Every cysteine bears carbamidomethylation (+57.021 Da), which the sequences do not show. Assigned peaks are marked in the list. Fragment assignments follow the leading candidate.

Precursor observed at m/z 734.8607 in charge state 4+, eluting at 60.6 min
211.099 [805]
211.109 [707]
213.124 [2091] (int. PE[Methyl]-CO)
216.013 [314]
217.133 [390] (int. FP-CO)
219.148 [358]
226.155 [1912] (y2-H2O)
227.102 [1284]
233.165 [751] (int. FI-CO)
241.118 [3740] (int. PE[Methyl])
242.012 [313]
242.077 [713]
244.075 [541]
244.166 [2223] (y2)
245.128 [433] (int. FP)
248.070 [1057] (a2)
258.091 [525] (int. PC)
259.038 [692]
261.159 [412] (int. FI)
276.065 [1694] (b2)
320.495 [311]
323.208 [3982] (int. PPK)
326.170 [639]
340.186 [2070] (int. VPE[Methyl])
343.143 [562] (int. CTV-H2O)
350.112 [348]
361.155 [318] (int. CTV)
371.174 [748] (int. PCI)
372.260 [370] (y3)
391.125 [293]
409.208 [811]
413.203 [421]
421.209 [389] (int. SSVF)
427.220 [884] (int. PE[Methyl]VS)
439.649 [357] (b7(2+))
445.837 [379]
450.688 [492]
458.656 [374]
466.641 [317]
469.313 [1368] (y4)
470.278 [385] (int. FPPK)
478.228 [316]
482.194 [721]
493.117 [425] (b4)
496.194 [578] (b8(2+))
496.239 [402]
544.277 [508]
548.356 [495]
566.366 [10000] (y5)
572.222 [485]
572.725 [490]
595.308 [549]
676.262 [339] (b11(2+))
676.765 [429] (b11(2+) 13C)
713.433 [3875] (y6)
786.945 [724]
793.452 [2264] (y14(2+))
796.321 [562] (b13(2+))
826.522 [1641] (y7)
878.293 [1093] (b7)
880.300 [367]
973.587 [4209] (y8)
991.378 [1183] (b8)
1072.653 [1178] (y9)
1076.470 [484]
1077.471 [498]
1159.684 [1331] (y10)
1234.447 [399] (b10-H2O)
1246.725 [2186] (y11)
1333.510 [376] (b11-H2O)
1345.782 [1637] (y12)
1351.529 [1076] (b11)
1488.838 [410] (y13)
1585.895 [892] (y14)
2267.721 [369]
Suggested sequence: DCGCKPCICTVPE[Methyl]VSSVFIFPPKPK, 90%
PTMs: methylation on E13; Monoisotopic mass: 2935.4105 Da; Mass error: +1.1 ppm; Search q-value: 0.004; Order not shown by the fragments: D1-C2, G3-C4, K5-C7, C9-V11, P24-K25

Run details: The sample was taken from Homo sapiens. Protein cleavage by trypsin. Measured on Q Exactive HF (HCD).